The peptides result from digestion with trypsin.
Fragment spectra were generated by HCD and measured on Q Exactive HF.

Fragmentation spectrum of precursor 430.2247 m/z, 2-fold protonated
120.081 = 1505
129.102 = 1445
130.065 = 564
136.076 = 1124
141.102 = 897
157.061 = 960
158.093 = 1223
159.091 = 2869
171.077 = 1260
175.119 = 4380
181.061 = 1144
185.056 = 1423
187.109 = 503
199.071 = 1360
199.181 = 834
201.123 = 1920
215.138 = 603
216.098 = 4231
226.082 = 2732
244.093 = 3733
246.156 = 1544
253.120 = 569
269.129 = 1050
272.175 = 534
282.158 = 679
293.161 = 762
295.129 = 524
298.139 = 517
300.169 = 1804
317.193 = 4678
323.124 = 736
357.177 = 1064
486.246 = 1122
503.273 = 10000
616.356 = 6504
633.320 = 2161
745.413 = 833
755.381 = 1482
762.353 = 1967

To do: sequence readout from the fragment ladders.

Converting the precursor at m/z 430.2247 (2+) to neutral mass gives 858.435 Da.

In the y series, reading runs from the C-terminus and begins at water plus a proton (19.018):
y1 175.119: +156.101 = R
y2 246.156: +71.037 = A
y3 317.193: +71.037 = A
y4 503.273: +186.080 = W
y5 616.356: +113.083 = L/I
Gap from the last y ion to MH+: 243.09 = a gap that could be D + Q, or E + N, or G + W

b ladder, read from the N-terminal end, beginning with a proton (1.007):
b2 244.093: +243.086 = a gap that could be D + Q, or E + N, or G + W
b3 357.177: +113.084 = L/I

These singly charged ions give only part of the sequence: [243.086 Da]LWAAR. Read L as L or I.

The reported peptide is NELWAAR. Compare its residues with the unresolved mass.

NE accounts for the 243.086 gap (calc. 243.086).
Total: 858.435 Da calculated, 858.435 Da from the precursor.

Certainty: 0.99
Annotated peaks: y1-NH3+ = 158.09, imm(W) = 159.09, y1+ = 175.12, a2+ = 216.10, b2-H2O+ = 226.08, b2+ = 244.09, y2+ = 246.16, y3-NH3+ = 300.17, y3+ = 317.19, b3+ = 357.18, y4-NH3+ = 486.25, y4+ = 503.27, y5+ = 616.36